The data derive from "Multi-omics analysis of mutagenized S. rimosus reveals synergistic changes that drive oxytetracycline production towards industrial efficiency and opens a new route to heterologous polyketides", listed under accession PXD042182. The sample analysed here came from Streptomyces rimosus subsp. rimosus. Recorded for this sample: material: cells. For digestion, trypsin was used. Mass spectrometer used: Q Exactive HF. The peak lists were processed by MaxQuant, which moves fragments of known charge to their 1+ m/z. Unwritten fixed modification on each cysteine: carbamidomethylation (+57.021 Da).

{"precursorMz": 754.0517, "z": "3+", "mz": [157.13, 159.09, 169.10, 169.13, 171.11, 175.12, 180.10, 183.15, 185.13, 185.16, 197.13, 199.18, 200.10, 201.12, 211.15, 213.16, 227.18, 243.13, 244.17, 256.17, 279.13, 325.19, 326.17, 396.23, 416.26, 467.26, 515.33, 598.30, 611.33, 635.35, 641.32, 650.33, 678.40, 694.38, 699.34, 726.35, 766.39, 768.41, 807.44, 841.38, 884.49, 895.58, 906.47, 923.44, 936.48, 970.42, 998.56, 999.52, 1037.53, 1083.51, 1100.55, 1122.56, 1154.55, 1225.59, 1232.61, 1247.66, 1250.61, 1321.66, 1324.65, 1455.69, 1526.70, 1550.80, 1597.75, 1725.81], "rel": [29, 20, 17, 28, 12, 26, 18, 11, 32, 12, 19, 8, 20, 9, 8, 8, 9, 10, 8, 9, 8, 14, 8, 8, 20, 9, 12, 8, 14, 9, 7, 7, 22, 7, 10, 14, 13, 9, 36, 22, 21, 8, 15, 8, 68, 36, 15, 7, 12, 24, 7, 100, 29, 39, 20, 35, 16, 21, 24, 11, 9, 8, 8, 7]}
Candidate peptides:
1. AVPAPVQAAMVAALEDDAHVER [99%]
Theoretical neutral mass: 2259.1318 Da; Mass error: +0.7 ppm; Intensity explained: 34%; From protein: LL-diaminopimelate aminotransferase (dapL1, A0ABY3YSN7); Termini: one end was not made by the enzyme; Order not shown by the fragments: A1-V2, P3-V6, A18-E21
Fragment matches: 175.12 (y1), 611.33 (y5), 726.35 (y6), 841.38 (y7), 970.42 (y8), 1083.51 (y9), 1154.55 (y10), 1225.59 (y11), 1324.65 (y12), 1455.69 (y13), 1597.75 (y15), 1725.81 (y16), 171.11 (b2), 936.48 (b10), 256.17 (int. AAL), 325.19 (int. PVQ), 396.23 (int. APVQ), 467.26 (int. PVQAA), 598.30 (int. PVQAAM)